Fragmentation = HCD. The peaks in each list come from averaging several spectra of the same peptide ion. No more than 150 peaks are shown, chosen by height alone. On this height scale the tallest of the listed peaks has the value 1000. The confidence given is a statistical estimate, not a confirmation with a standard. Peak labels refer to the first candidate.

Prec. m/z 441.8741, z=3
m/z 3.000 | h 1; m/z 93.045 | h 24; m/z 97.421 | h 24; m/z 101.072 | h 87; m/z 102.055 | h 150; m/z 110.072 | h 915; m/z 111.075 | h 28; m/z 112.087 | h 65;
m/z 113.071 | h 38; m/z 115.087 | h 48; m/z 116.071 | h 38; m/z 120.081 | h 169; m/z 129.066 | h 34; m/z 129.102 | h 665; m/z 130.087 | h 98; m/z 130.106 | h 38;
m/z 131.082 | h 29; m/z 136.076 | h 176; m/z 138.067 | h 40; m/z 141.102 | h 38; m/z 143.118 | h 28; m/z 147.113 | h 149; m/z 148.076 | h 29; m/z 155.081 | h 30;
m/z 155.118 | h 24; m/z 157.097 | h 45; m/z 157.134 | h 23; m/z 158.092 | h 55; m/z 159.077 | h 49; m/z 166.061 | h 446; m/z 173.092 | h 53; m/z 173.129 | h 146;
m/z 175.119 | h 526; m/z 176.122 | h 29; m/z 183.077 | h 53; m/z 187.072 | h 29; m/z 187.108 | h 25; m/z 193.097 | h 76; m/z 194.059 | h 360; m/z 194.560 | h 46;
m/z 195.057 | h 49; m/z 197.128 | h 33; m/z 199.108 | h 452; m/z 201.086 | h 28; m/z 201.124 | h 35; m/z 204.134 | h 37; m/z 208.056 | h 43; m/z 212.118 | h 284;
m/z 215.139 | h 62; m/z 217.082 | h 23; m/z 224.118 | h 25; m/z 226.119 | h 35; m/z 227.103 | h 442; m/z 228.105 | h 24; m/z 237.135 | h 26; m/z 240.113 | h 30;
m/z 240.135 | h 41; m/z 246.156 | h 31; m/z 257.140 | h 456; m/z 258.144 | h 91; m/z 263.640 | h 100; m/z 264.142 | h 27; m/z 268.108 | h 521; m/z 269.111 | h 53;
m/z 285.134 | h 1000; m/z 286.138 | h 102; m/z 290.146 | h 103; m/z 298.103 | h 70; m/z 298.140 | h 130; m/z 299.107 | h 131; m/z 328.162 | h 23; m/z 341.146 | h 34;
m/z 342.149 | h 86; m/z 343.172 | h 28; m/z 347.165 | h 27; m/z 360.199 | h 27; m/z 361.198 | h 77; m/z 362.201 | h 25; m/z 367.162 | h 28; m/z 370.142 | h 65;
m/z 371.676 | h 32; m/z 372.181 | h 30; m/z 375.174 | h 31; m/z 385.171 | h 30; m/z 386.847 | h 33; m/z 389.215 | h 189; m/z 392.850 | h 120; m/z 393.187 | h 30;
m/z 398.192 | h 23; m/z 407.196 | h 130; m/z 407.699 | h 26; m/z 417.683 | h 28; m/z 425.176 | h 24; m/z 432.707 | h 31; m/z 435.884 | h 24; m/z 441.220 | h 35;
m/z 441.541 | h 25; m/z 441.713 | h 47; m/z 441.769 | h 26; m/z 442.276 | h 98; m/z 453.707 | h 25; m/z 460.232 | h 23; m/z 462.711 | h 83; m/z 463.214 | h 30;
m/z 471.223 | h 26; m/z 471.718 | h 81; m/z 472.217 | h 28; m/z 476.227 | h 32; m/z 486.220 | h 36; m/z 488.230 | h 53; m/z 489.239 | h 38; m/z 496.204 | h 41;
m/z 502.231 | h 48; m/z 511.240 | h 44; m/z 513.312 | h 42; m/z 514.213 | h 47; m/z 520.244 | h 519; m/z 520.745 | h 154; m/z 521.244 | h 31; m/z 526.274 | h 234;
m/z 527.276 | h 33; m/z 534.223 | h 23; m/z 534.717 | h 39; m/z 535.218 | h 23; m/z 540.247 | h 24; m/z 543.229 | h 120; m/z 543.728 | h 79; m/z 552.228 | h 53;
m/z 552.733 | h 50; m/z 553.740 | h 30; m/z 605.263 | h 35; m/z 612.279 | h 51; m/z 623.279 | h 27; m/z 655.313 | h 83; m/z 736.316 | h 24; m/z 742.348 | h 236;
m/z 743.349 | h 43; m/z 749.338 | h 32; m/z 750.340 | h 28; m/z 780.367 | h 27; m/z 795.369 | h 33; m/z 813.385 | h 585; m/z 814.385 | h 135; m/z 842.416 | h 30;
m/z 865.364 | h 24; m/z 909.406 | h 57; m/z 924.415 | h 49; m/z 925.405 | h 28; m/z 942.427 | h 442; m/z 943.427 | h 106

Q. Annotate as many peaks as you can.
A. 175.119 is y1, 290.146 is y2, 389.215 is y3, 526.274 is y4, 263.640 is y4²⁺, 655.313 is y5, 328.162 is y5²⁺, 742.348 is y6, 371.676 is y6²⁺, 813.385 is y7, 407.196 is y7²⁺, 942.427 is y8, 471.718 is y8²⁺, 520.244 is y9²⁺, 347.165 is y9³⁺, 392.850 is y10³⁺, 285.134 is b2, 158.092 is y1-NH3, 795.369 is y7-H2O, 398.192 is y7-H2O²⁺, 924.415 is y8-H2O, 925.405 is y8-NH3, 462.711 is y8-H2O²⁺, 257.140 is a2, 131.082 is internal AS-CO, 159.077 is internal AS, 173.092 is internal EA-CO, 183.077 is internal EA-H2O, 199.108 is internal PE-CO, 201.086 is internal EA, 217.082 is internal SE, 227.103 is internal PE, 237.135 is internal HV, 298.140 is internal PEA, 385.171 is internal PEAS, 425.176 is internal ASEH, 514.213 is internal PEASE, 102.055 is Imm-E, 110.072 is Imm-H, 112.087 is Imm-R-NH3, 120.081 is Imm-F, 111.075 is Imm-H isotope, 176.122 is y1 isotope, 228.105 is internal PE isotope, 258.144 is a2 isotope, 264.142 is y4²⁺ isotope, 286.138 is b2 isotope, 372.181 is y6²⁺ isotope, 393.187 is y10³⁺ isotope, 407.699 is y7²⁺ isotope, 463.214 is y8-H2O²⁺ isotope, 472.217 is y8²⁺ isotope, 520.745 is y9²⁺ isotope, 521.244 is y9²⁺ 2nd isotope, 527.276 is y4 isotope, 743.349 is y6 isotope, 814.385 is y7 isotope, 943.427 is y8 isotope

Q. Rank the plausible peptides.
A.
1. FHPEASEHVDR, 99%